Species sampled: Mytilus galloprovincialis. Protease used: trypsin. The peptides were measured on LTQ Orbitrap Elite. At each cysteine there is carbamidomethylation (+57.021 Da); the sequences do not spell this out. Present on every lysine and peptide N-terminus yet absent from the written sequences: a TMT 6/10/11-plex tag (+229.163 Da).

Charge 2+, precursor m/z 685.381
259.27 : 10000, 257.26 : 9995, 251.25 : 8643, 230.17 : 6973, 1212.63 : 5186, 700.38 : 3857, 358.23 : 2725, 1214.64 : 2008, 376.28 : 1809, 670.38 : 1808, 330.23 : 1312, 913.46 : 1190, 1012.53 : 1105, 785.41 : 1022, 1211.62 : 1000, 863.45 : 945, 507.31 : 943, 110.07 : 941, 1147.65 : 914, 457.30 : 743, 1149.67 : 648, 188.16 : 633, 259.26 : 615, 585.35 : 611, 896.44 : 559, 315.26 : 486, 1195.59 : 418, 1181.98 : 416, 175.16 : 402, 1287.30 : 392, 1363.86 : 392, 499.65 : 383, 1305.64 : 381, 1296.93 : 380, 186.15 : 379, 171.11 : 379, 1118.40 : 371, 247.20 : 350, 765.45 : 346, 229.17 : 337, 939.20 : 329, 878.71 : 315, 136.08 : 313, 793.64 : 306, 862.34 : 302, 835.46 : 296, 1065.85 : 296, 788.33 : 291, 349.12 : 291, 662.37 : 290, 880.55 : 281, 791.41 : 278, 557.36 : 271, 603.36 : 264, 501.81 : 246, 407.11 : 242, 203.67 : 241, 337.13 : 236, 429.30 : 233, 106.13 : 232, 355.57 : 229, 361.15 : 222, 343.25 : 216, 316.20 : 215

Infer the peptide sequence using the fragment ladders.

The precursor's neutral mass is 1368.747 Da, given m/z 685.381 and charge 2+.

Reading from the C-terminal end, the y series starts at water plus a proton (19.018):
y1 376.28: +357.26 = K(+229.16)
y2 507.31: +131.03 = M
y3 670.38: +163.07 = Y
y4 785.41: +115.03 = D
y5 913.46: +128.05 = Q
y6 1012.53: +99.07 = V
Last y ion to MH+: 357.22 = Q with the terminal +229.16

The b series goes from the N-terminus, and its starting value is a proton (1.007):
b1 358.23: +357.22 = Q with the terminal +229.16
b2 457.30: +99.07 = V
b3 585.35: +128.05 = Q
b4 700.38: +115.03 = D
b5 863.45: +163.07 = Y
Delta (MH+ - H2O - last b): 488.29 = a gap, perhaps K(+229.16) + M

The matching peptide is QVQDYMK; 1368.748 Da is its calculated mass.

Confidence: 99%
Fragment ions:
m/z 376.28: y1
m/z 507.31: y2
m/z 670.38: y3
m/z 785.41: y4
m/z 913.46: y5
m/z 1012.53: y6
m/z 358.23: b1
m/z 457.30: b2
m/z 585.35: b3
m/z 700.38: b4
m/z 863.45: b5
m/z 896.44: y5-NH3
m/z 330.23: a1
m/z 429.30: a2
m/z 557.36: a3
m/z 136.08: immonium Y
m/z 230.17: intact tag